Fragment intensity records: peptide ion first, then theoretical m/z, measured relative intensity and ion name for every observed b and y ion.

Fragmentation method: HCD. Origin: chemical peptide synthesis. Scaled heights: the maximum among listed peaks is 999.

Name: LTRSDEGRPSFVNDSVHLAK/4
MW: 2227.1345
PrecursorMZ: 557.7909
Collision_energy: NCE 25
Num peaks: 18
327.700 200 y6++
442.235 100 y8++
468.293 300 y4
509.607 200 y14+++
550.278 100 b10++
552.622 200 y15+++
567.361 100 y5
573.299 200 b5
623.812 999 b11++
633.310 200 b17+++
654.393 200 y6
673.347 699 b12++
694.684 200 b19+++
702.342 100 b6
730.368 200 b13++
769.420 200 y7
787.882 300 b14++
883.463 200 y8

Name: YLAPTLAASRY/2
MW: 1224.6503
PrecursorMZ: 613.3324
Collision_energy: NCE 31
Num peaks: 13
182.081 40 y1
277.155 999 b2
338.182 20 y2
348.192 200 b3
425.214 70 y3
439.740 699 y8++
475.259 140 y9++
496.251 170 y4
567.289 390 y5
680.373 260 y6
781.420 210 y7
878.473 929 y8
949.510 500 y9

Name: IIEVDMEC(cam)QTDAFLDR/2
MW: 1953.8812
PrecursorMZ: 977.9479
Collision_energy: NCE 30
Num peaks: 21
175.119 310 y1
227.175 999 b2
290.146 260 y2
356.218 959 b3
403.230 330 y3
455.286 50 b4
550.298 320 y4
570.313 190 b5
621.336 539 y5
701.354 40 b6
736.362 310 y6
830.396 40 b7
837.410 410 y7
965.469 300 y8
1125.499 869 y9
1219.533 30 b10
1254.542 629 y10
1385.582 470 y11
1500.609 659 y12
1599.678 260 y13
1728.720 260 y14

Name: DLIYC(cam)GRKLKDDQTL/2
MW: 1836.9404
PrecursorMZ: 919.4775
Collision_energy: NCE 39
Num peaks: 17
132.102 90 y1
229.118 999 b2
233.150 90 y2
342.202 290 b3
505.266 20 b4
587.333 20 y10++
681.864 30 b11++
719.357 60 y6
739.377 40 b12++
748.880 20 y12++
878.419 50 b7
1006.514 120 b8
1173.659 60 y10
1333.689 40 y11
1362.720 50 b11
1477.747 20 b12
1496.753 30 y12

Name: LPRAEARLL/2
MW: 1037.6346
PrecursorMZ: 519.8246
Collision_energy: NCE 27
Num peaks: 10
132.102 70 y1
245.186 30 y2
367.245 50 b3
397.735 250 b7++
414.756 90 y7++
463.283 999 y8++
472.324 300 y4
567.325 260 b5
601.367 20 y5
672.404 110 y6

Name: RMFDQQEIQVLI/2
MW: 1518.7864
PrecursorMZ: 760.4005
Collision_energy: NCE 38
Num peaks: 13
132.102 40 y1
245.186 140 y2
288.149 60 b2
403.684 80 b6++
435.217 100 b3
468.206 130 b7++
550.244 430 b4
678.303 190 b5
806.361 290 b6
935.404 999 b7
1048.488 300 b8
1176.547 480 b9
1275.615 100 b10

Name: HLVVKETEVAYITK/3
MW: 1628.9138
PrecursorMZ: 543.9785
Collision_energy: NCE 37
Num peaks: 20
147.113 569 y1
248.160 619 y2
251.150 999 b2
350.219 490 b3
353.716 100 b6++
361.245 220 y3
404.240 40 b7++
449.287 360 b4
518.295 70 b9++
524.308 170 y4
553.814 130 b10++
577.382 60 b5
591.324 100 y10++
595.345 320 y5
694.413 220 y6
823.456 140 y7
924.504 150 y8
1053.546 100 y9
1106.620 50 b10
1181.641 40 y10

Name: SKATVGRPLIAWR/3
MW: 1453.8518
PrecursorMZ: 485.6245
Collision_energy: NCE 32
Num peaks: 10
175.119 110 y1
216.134 80 b2
287.171 30 b3
432.235 20 y3
484.793 60 y8++
534.327 80 y9++
584.851 320 y10++
620.370 999 y11++
684.417 10 y12++
755.456 80 y6

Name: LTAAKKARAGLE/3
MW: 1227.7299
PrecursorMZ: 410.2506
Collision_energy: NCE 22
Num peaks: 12
148.060 80 y1
215.139 120 b2
372.722 10 y7++
436.769 30 y8++
472.288 70 y9++
484.804 40 b10++
485.308 20 b5
507.806 879 y10++
541.346 220 b11++
558.330 999 y11++
616.341 30 y6
744.436 20 y7

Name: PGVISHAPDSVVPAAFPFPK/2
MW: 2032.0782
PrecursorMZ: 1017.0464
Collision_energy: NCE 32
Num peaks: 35
147.113 100 y1
155.081 100 b2
244.166 999 y2
254.150 340 b3
367.234 110 b4
391.234 100 y3
454.266 120 b5
488.287 759 y4
530.775 60 b11++
580.309 90 b12++
591.325 410 b6
628.835 20 b13++
635.355 280 y5
662.362 999 b7
664.354 80 b14++
699.872 100 b15++
706.392 80 y6
773.407 20 b16++
790.417 100 y15++
833.933 60 y16++
874.482 669 y8
890.475 60 y17++
895.467 30 b18++
961.474 70 b10
973.551 130 y9
1060.542 160 b11
1072.619 20 y10
1159.611 559 b12
1274.678 20 y12
1371.731 939 y13
1398.738 120 b15
1442.768 240 y14
1545.806 150 b16
1579.827 40 y15
1666.859 40 y16

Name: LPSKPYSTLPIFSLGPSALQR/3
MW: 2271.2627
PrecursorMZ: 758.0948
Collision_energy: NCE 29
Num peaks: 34
175.119 30 y1
211.144 160 b2
303.178 20 y2
336.195 130 y6++
364.706 40 y7++
416.262 30 y3
421.248 20 y8++
426.271 30 b4
437.737 20 b8++
487.299 40 y4
494.279 40 b9++
542.805 60 b10++
574.331 60 y5
599.348 40 b11++
643.367 60 y12++
671.383 609 y6
672.882 20 b12++
686.387 10 b6
716.398 30 b13++
728.405 999 y7
773.419 20 b7
841.489 170 y8
874.467 70 b8
875.480 40 y16++
928.521 250 y9
987.551 210 b9
1075.589 210 y10
1084.604 20 b10
1188.674 30 y11
1197.688 80 b11
1285.726 70 y12
1344.756 20 b12
1431.788 10 b13
1601.894 20 b15

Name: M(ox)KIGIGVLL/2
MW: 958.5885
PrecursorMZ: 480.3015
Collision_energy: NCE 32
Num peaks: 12
132.102 370 y1
245.186 519 y2
276.138 110 b2
308.678 20 b6++
358.212 40 b7++
389.222 110 b3
446.243 50 b4
559.327 100 b5
616.349 460 b6
715.417 999 b7
812.560 20 y8
828.501 110 b8

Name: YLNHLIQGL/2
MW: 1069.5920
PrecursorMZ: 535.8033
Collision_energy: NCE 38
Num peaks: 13
132.102 849 y1
189.123 629 y2
264.632 20 b4++
277.155 110 b2
317.182 60 y3
321.174 20 b5++
391.198 100 b3
528.257 739 b4
641.341 999 b5
754.425 280 b6
794.452 20 y7
882.483 30 b7
939.505 20 b8